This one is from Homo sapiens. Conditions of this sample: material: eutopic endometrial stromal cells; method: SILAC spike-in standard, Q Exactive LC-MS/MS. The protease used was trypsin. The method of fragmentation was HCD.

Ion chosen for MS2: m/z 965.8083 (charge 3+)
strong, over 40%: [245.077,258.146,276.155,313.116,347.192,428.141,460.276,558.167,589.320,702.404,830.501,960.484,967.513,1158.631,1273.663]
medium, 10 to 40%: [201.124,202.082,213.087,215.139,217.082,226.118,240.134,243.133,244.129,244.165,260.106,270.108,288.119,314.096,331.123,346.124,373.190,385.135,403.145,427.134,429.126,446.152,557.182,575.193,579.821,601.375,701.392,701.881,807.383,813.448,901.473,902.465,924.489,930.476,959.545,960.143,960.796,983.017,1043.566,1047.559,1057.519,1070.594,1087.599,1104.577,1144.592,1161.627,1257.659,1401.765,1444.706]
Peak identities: 202.08 b2, 215.14 int(EL-CO), 217.08 int(SE), 243.13 int(EL), 244.13 int(DK), 245.08 int(ED), 258.15 y2-H2O, 270.11 int(SEA-H2O), 276.16 y2, 288.12 int(SEA), 313.12 b3-H2O, 331.12 b3, 346.12 int(TED), 347.19 y3, 428.14 b4-H2O, 446.15 b4, 460.28 y4, 557.18 b5-H2O, 575.19 b5, 579.82 y10(2+), 589.32 y5, 701.39 y12(2+), 702.40 y6, 830.50 y7, 901.47 y16(2+), 959.55 y8, 960.14 precursor-NH3(3+), 960.48 precursor-NH3(3+) isotope, 983.02 y17(2+), 1087.60 y9, 1104.58 y19(2+), 1158.63 y10, 1273.66 y11, 1401.77 y12
Peptide: (carb)-GTEDELDKYSEALKDAQEKLELAEK
Confidence in the match: confident
Other contenders: none in contention
Mods: carbamylation on the N-terminus
Formula: C123H199N31O49
Theoretical neutral mass: 2894.4033 Da